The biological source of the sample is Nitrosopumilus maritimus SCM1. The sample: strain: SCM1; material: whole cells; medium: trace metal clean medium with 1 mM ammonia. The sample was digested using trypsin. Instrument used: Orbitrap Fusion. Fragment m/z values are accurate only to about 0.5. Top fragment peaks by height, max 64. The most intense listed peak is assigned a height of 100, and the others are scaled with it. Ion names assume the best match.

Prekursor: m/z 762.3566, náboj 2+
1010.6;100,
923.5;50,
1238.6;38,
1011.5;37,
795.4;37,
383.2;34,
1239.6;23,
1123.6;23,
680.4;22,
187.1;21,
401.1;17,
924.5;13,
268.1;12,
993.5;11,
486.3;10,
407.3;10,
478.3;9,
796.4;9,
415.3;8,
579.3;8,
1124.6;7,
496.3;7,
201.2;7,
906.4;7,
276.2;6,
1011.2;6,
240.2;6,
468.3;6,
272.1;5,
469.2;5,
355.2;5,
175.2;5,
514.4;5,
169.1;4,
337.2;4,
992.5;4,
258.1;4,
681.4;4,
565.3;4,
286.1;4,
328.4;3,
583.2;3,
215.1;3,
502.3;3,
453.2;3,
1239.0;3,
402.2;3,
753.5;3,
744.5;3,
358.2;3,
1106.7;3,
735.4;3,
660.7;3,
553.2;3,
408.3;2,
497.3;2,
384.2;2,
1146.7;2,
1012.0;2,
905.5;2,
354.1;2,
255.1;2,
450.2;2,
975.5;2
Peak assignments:
y1+: 175.2
y2+: 276.2
y3+: 407.3
y4+: 478.3
y5+: 579.3
y6+: 680.4
y7+: 795.4
y8+: 923.5
y9+: 1010.6
y10+: 1123.6
y11+: 1238.6
b2+: 187.1
b3+: 286.1
b4+: 401.1
b5+: 514.4
y8-H2O+: 905.5
y8-NH3+: 906.4
y9-H2O+: 992.5
y9-NH3+: 993.5
y10-NH3+: 1106.7
b2-H2O+: 169.1
b3-H2O+: 268.1
b4-H2O+: 383.2
b5-H2O+: 496.3
b6-H2O+: 583.2
a5+: 486.3
prec-H2O++: 753.5
b4+ iso1: 402.2
y3+ iso1: 408.3
b5-H2O+ iso1: 497.3
y6+ iso1: 681.4
y7+ iso1: 796.4
y8+ iso1: 924.5
y10+ iso1: 1124.6
ID: EGVDLSQDTTAMTR - 99%
Modified residues: none
Mass error: +3.5 ppm
Explained intensity: 75%
From protein: Chaperone protein DnaK (dnaK, A9A135)
Taxon: Nitrosopumilus maritimus
Neutral mass: 1522.699 Da